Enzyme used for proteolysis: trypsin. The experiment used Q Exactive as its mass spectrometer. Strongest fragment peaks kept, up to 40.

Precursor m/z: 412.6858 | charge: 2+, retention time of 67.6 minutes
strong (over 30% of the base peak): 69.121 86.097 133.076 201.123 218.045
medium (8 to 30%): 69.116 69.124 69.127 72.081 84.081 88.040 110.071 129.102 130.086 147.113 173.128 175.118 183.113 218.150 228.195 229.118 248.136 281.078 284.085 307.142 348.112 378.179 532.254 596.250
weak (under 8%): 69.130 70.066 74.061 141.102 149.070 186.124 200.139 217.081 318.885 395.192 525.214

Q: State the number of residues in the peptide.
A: A total of 7 residues.

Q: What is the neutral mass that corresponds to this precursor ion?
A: First m/z − 1.00728, then × 2: 823.357 Da.

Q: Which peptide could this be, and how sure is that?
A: DLAM[+15.9949]AC[+57.0215]K (confident, 99%)

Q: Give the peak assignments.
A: y1 147.113; y2 307.142; y3 378.179; y4 525.214; y5 596.250; b2 229.118; y1-18 129.102; y1-17 130.086; y5-64 532.254; a1 88.040; a2 201.123; imm. K-17 84.081; imm. L/I 86.097

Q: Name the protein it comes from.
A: Hsc70-interacting protein (st13, Q6NX98), residues 207 to 213.

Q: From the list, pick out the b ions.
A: b2.

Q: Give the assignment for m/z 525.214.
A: The signal at m/z 525.214 corresponds to y4, namely the last 4 residues (MACK), charge 1+.

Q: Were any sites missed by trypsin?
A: Missed sites: 0.